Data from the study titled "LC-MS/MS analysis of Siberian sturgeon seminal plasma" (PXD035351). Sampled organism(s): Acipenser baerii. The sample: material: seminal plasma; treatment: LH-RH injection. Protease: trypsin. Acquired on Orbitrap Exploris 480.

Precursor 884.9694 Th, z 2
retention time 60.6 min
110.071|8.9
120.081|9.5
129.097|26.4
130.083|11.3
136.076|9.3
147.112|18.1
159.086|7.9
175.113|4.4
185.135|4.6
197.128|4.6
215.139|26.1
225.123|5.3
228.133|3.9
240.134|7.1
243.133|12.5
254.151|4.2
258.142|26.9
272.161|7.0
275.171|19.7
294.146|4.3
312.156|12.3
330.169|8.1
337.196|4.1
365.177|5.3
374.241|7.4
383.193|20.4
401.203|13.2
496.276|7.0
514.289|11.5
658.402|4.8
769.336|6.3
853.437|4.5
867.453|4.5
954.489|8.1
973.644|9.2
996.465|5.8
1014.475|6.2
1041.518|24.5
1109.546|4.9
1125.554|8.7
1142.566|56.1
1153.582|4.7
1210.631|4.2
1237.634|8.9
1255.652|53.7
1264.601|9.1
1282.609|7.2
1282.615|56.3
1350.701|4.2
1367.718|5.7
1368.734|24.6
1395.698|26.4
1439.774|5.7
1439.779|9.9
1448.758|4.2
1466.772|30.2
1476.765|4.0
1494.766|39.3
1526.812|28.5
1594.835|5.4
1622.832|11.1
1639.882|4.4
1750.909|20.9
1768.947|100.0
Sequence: ELSALLTSTTQDLVQK plus a sodium ion in place of a proton (+21.982 Da), site not determined
ID confidence: 90%
Next best: none
Protein match: Type-4 ice-structuring protein LS-12-like (AOXY_G28170, A0AAD8CN97); Protein positions: 43-58; Measured neutral mass: 1767.924 Da
Fragment annotation: y1 147.112, y2 275.171, y3 374.241, y7 853.437, y8 954.489, y9 1041.518, y10 1142.566, y11 1255.652, y12 1368.734, y13 1439.774, y14 1526.812, y15 1639.882, b2 243.133, b3 330.169, b4 401.203, b5 514.289, b12 1282.615, b13 1395.698, b14 1494.766, b15 1622.832, y2-NH3 258.142, y11-H2O 1237.634, b2-H2O 225.123, b3-H2O 312.156, b4-H2O 383.193, b5-H2O 496.276, b12-H2O 1264.601, b14-H2O 1476.765, a2 215.139, a14 1466.772, a15 1594.835, internal-VQ 228.133, internal-LSA-H2O 254.151, internal-LSA 272.161